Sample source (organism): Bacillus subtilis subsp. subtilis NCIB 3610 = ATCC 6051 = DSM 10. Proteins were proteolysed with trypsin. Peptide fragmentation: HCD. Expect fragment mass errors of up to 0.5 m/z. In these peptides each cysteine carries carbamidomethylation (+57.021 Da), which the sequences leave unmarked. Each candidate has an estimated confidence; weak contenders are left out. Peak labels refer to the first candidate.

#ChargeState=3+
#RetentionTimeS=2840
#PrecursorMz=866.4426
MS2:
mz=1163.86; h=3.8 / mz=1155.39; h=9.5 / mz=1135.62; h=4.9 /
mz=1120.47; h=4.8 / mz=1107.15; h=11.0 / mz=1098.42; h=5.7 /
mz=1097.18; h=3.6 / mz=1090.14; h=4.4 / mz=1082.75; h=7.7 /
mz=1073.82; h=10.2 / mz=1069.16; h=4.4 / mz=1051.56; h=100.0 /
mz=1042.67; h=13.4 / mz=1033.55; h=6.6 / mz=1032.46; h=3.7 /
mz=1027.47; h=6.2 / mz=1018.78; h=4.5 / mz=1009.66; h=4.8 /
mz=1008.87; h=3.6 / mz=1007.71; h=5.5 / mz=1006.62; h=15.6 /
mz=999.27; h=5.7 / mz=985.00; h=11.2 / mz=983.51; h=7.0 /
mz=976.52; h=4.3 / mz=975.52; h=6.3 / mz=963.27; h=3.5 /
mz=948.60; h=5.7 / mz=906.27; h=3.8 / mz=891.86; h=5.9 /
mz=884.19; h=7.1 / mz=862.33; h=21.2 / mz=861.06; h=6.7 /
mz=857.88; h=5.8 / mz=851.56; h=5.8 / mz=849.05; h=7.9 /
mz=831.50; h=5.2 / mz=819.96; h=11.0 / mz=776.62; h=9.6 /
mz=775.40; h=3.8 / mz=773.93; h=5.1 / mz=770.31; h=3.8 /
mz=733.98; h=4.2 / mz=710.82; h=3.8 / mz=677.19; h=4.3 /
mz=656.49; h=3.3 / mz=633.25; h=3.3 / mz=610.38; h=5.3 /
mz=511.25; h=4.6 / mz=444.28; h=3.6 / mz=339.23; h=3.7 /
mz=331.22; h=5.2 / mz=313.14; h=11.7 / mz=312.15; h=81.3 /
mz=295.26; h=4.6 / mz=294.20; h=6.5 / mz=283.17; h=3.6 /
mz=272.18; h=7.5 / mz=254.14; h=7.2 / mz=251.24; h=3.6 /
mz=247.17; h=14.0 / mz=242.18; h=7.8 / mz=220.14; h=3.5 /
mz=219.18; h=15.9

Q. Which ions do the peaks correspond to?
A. 1051.56 (b10), 312.15 (y2), 1042.67 (y18(2+)), 1107.15 (y19(2+)), 272.18 (b3), 254.14 (b3-H2O), 983.51 (y8), 294.20 (y2-H2O), 948.60 (y16(2+)), 610.38 (y10(2+)), 831.50 (y14(2+)), 773.93 (y13(2+)), 770.31 (y6)

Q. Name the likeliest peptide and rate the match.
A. LGTLESTYADTILHVVNHGTYHR
Match probability: 99%

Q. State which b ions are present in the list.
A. b3 and b10.

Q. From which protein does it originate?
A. Uncharacterized protein YisT (yisT, O07939), residues 116 to 138.

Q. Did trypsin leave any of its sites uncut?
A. None were missed.